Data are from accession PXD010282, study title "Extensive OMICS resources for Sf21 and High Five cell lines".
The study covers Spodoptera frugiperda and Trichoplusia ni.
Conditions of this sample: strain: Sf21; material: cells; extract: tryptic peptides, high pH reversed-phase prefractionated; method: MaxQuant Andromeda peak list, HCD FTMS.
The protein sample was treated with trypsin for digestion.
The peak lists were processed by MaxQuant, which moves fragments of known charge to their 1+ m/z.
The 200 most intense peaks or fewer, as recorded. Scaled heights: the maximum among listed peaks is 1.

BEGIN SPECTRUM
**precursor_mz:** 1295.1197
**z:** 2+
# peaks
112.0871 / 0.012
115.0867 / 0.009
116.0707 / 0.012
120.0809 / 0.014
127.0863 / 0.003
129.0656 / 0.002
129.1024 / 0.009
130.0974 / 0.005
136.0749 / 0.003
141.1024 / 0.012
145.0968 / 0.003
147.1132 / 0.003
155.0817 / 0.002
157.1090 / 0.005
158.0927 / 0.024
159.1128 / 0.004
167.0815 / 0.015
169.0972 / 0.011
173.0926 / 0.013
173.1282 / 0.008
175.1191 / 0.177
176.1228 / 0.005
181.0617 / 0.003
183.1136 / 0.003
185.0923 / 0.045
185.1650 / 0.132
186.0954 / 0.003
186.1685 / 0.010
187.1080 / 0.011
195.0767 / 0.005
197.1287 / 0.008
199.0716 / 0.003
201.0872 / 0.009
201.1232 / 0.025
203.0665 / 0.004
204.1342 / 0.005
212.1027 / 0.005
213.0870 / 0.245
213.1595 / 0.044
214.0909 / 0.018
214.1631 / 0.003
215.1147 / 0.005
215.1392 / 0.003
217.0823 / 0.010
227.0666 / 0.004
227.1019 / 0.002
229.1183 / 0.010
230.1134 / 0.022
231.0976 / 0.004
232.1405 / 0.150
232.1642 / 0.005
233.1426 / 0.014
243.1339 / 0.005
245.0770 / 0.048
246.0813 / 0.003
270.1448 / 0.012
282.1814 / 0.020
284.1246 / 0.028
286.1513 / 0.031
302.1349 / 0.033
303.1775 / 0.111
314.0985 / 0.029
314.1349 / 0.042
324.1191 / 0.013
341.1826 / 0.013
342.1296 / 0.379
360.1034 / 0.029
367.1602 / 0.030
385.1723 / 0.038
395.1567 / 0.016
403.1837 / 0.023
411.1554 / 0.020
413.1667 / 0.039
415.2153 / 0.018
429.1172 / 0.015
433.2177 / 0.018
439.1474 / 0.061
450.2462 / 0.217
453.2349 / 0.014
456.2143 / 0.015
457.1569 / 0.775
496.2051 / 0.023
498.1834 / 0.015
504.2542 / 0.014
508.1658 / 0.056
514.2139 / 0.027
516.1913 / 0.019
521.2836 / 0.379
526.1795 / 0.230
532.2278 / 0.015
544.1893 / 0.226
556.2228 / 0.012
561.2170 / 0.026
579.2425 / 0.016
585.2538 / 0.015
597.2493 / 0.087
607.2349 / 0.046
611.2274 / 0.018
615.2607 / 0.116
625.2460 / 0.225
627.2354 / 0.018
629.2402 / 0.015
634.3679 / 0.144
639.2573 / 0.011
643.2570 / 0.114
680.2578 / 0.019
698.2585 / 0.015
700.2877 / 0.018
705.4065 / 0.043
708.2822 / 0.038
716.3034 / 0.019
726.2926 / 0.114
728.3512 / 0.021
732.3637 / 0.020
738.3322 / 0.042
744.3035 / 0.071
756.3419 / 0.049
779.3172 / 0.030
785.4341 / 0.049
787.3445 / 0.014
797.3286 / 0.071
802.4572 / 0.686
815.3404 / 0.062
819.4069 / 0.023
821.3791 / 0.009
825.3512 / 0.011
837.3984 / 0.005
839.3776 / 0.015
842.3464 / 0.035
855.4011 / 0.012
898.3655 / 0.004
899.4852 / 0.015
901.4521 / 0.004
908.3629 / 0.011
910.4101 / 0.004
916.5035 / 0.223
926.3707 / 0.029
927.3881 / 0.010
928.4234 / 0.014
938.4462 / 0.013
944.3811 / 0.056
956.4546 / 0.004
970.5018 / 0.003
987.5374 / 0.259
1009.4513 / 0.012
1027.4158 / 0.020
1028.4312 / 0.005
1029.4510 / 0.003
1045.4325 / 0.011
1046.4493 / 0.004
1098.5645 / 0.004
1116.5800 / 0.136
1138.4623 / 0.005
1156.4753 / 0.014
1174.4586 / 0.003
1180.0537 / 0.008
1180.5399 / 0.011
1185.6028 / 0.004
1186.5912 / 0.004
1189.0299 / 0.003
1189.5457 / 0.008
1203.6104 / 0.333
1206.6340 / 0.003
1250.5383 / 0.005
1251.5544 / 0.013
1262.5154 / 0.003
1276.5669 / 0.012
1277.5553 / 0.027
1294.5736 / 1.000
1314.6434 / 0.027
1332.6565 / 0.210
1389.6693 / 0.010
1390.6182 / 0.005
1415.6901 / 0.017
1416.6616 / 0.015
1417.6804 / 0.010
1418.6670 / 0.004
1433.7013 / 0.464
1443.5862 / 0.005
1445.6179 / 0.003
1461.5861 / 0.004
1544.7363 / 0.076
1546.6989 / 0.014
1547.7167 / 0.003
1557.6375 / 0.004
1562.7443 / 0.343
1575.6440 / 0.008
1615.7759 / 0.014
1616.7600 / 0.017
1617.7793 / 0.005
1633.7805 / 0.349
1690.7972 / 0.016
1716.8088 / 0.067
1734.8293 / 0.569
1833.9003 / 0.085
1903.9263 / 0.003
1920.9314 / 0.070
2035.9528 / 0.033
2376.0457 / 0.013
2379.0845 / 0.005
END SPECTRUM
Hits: {"LVPDEDSVTAETESEANPALAFQR": "99%"}
Modified residues: none; Calculated mass: 2588.2242 Da; Precursor error: +0.2 ppm; Bond coverage: 20 of 23; Taxon: Spodoptera frugiperda; Observed mass: 2588.225 Da
Matched peaks: 175.12 [y1+], 303.18 [y2+], 450.25 [y3+], 521.28 [y4+], 634.37 [y5+], 705.41 [y6+], 802.46 [y7+], 916.50 [y8+], 987.54 [y9+], 1116.58 [y10+], 1203.61 [y11+], 1332.66 [y12+], 1433.70 [y13+], 1562.74 [y14+], 1633.78 [y15+], 1734.83 [y16+], 1833.90 [y17+], 1920.93 [y18+], 2035.95 [y19+], 213.16 [b2+], 756.34 [b7+], 956.45 [b9+], 157.11 [y1-H2O+], 158.09 [y1-NH3+], 286.15 [y2-NH3+], 433.22 [y3-NH3+], 504.25 [y4-NH3+], 785.43 [y7-NH3+], 970.50 [y9-NH3+], 1098.56 [y10-H2O+], 1185.60 [y11-H2O+], 1186.59 [y11-NH3+], 1314.64 [y12-H2O+], 1415.69 [y13-H2O+], 1544.74 [y14-H2O+], 1615.78 [y15-H2O+], 1616.76 [y15-NH3+], 1716.81 [y16-H2O+], 1180.54 [y22-NH3++], 738.33 [b7-H2O+], 837.40 [b8-H2O+], 938.45 [b9-H2O+], 185.17 [a2+], 728.35 [a7+], 141.10 [int(PA-CO)], 145.10 [int(TA-CO)], 155.08 [int(TA-H2O)], 159.11 [int(SV-CO)], 169.10 [int(PA)], 173.09 [int(TA)], 173.13 [int(VT-CO)], 183.11 [int(VT-H2O)], 185.09 [int(PD-CO)], 187.11 [int(SV)], 197.13 [int(VP)], 199.07 [int(ES-H2O)], 201.09 [int(AE)], 201.12 [int(VT)], 203.07 [int(DS)], 212.10 [int(NP)], 213.09 [int(PD)], 217.08 [int(ES)], 227.07 [int(DE-H2O)], 231.10 [int(ET)], 245.08 [int(DE)], 282.18 [int(PAL)], 284.12 [int(DSV-H2O)], 302.13 [int(DSV)], 324.12 [int(PDE-H2O)], 342.13 [int(PDE)], 360.10 [int(DED)], 403.18 [int(DSVT)], 457.16 [int(PDED)], 544.19 [int(PDEDS)], 643.26 [int(PDEDSV)], 112.09 [imm R-NH3], 120.08 [imm F], 176.12 [y1+ isotope], 186.10 [int(PD-CO) isotope], 186.17 [a2+ isotope], 214.09 [int(PD) isotope], 214.16 [b2+ isotope], 246.08 [int(DE) isotope]